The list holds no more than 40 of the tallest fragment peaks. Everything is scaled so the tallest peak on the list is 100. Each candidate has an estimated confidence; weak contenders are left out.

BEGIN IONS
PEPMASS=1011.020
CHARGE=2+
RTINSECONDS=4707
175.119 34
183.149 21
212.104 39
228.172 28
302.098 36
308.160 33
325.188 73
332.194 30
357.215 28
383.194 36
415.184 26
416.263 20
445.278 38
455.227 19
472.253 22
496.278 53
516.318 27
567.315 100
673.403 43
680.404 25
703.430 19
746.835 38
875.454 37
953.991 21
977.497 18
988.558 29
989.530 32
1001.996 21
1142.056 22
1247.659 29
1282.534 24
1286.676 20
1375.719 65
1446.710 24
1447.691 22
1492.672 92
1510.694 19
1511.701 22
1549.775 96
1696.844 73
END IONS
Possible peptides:
* NPLFC[Propionamide]GAENTSLWELKK: 0.90
Mods: propionamide on C5
Share of listed intensity explained: 34%
Bond coverage: 6 of 16
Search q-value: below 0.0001
Precursor neutral mass: 2020.025 Da
Order taken from the database: G6-A7, E8-K17
Ion assignments:
b2 212.104
b3-17 308.160
b3 325.188
b4-17 455.227
b4 472.253
y16(2+) 953.991
precursor-18(2+) 1001.996
y10 1247.659
y12 1375.719
y13 1549.775
y14 1696.844

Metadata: Origin (species): Homo sapiens. Proteolytic enzyme: trypsin. Data were collected with HCD fragmentation on Q Exactive HF.